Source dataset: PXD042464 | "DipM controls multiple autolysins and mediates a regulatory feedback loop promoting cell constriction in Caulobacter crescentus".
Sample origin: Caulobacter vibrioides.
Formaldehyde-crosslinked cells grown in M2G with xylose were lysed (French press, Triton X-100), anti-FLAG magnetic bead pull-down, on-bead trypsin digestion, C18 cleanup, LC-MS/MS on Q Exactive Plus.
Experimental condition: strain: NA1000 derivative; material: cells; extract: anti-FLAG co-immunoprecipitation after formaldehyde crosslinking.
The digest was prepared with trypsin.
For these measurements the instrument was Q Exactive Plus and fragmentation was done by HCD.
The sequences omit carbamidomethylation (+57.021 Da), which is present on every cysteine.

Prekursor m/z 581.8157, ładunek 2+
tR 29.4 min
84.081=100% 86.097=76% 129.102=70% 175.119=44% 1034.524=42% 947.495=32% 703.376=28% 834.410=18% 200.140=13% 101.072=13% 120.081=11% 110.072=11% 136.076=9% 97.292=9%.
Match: KSLMSALAADR
Confidence: near certain
Modifications: none; Chemical formula: C48H87N15O16S; Calculated mass: 1161.6176 Da; Precursor mass error: -0.6 ppm; Share of listed intensity explained: 71%; From protein: Potassium binding protein Kbp (CCNA_02779, A0A0H3C9Z0); Protein's organism: Caulobacter vibrioides; Measured neutral mass: 1161.617 Da; Stretches of unproven order: S5-D10
Annotated peaks: 84.081 [K-NH3 immonium] | 86.097 [L/I immonium] | 175.119 [y1] | 703.376 [y7] | 834.410 [y8] | 947.495 [y9] | 1034.524 [y10]